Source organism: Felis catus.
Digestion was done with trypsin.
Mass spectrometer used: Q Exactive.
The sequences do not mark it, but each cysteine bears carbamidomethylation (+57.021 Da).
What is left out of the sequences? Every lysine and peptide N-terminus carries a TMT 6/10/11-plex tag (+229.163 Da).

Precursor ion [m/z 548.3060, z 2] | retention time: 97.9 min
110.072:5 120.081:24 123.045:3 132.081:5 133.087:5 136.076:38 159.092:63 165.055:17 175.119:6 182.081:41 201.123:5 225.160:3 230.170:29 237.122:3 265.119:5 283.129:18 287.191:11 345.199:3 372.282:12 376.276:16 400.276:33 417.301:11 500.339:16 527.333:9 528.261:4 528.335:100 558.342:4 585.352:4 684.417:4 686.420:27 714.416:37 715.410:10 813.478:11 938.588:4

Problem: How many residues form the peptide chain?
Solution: 7 residues.

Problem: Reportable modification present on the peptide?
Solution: The answer is no.

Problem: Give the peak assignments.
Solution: 528.335: b3+ | 159.092: immonium W | 182.081: y1+ | 136.076: immonium Y | 714.416: b4+ | 400.276: b2+ | 230.170: whole tag | 686.420: a4+ | 283.129: y2+ | 500.339: a3+ | 372.282: a2+ | 287.191: b1+ | 813.478: b5+ | 265.119: y2-H2O+ | 201.123: int VT

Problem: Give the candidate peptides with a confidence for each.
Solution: GLQWVTY
Est. probability: 99%

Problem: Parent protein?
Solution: IgH variable region (A0A291NGX0), residues 63 to 69; it is shared, with other genes numbering 1.

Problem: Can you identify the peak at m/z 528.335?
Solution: m/z 528.335 corresponds to b3+, i.e. the first 3 residues (GLQ), charge 1+.